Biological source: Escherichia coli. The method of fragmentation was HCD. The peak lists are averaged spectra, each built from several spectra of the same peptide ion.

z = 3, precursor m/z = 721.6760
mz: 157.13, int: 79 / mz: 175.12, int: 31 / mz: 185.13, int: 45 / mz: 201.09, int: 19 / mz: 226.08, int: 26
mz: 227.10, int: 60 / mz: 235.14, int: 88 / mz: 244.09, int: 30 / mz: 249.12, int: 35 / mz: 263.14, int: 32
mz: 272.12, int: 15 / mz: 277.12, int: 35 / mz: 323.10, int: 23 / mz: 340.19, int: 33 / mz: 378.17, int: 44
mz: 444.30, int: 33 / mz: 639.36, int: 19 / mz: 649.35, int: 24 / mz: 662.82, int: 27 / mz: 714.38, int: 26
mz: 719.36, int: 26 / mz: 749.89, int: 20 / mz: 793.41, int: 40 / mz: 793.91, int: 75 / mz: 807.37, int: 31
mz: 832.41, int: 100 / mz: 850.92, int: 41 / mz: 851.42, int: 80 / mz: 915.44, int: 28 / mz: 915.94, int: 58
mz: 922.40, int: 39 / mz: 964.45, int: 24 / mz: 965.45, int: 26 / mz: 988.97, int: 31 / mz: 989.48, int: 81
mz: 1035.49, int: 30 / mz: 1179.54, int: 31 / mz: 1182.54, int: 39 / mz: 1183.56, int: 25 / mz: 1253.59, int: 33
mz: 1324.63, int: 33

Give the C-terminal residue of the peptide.
It is lysine (K).

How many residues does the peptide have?
A total of 19 residues.

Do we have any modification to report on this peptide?
Yes. Modification(s): carbamidomethylation on C15.

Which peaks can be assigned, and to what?
807.37 (y6); 922.40 (y7); 1035.49 (y8); 1182.54 (y9); 1253.59 (y10); 1324.63 (y11); 662.82 (y11^2); 719.36 (y12^2); 832.41 (y14^2); 272.12 (b3); 340.19 (internal PEL); 1183.56 (y9 isotope)

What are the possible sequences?
AAENNPELAAFIDEC[Carbamidomethyl]RNTK, probability 0.99

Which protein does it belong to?
Leucine--tRNA ligase (leuS, P07813), residues 271 to 289.

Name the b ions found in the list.
b3.

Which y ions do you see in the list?
y6, y7, y8, y9, y10, y11, y12 and y14.